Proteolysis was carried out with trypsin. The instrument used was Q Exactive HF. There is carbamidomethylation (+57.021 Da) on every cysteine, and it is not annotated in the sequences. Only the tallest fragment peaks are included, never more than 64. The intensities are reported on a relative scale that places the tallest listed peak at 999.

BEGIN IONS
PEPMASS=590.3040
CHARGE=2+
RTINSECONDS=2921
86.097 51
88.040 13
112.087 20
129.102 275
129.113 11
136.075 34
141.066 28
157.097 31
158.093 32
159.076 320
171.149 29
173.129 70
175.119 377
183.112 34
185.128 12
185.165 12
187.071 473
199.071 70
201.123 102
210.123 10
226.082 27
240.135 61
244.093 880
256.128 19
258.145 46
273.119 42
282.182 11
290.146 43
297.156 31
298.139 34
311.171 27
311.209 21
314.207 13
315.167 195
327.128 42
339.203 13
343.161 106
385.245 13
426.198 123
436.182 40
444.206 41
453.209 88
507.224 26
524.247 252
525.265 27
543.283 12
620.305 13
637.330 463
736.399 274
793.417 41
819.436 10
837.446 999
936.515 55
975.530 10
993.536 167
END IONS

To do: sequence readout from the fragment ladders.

At charge 2+, a precursor m/z of 590.3040 gives a neutral mass of 1178.593 Da.

y series read C-terminus first; origin at water plus a proton (19.018):
y1 175.119: +156.101 = R
y2 290.146: +115.027 = D
y3 453.209: +163.063 = Y
y4 524.247: +71.038 = A
y5 637.330: +113.083 = L/I
y6 736.399: +99.069 = V
y7 837.446: +101.047 = T
y8 936.515: +99.069 = V
y9 993.536: +57.021 = G
MH+ - last y ion: 186.06 = a gap that could be W, or A + D, or E + G

b ladder from the N-terminus, baseline proton = 1.007:
b ion 187.071: +186.064 = a gap that could be W, or A + D, or E + G
b ion 244.093: +57.022 = G
b ion 343.161: +99.068 = V
b ion 444.206: +101.045 = T
b ion 543.283: +99.077 = V

The steps fix [gap 186.064]GVTVLAYDR, where a mass stands for residues that they leave open. I and L are not distinguished.

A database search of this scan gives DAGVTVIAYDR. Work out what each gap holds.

186.064 = DA (calculated 186.064)
Calculated mass 1178.593 Da; observed 1178.593 Da.

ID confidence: 99%
Interpreted peaks:
* 86.10 = Imm-L/I
* 88.04 = a1
* 112.09 = Imm-R-NH3
* 129.10 = internal GV-CO
* 129.11 = Imm-R
* 136.08 = Imm-Y
* 157.10 = internal GV
* 158.09 = y1-NH3
* 159.08 = a2
* 173.13 = internal VT-CO
* 175.12 = y1
* 183.11 = internal VT-H2O
* 185.13 = internal IA
* 187.07 = b2
* 201.12 = internal VT
* 226.08 = b3-H2O
* 240.14 = internal GVT-H2O
* 244.09 = b3
* 258.15 = internal GVT
* 273.12 = y2-NH3
* 290.15 = y2
* 314.21 = internal TVI
* 315.17 = a4
* 343.16 = b4
* 385.25 = internal TVIA
* 426.20 = b5-H2O
* 436.18 = y3-NH3
* 444.21 = b5
* 453.21 = y3
* 507.22 = y4-NH3
* 524.25 = y4
* 525.27 = b6-H2O
* 543.28 = b6
* 620.31 = y5-NH3
* 637.33 = y5
* 736.40 = y6
* 819.44 = y7-H2O
* 837.45 = y7
* 936.52 = y8
* 975.53 = y9-H2O
* 993.54 = y9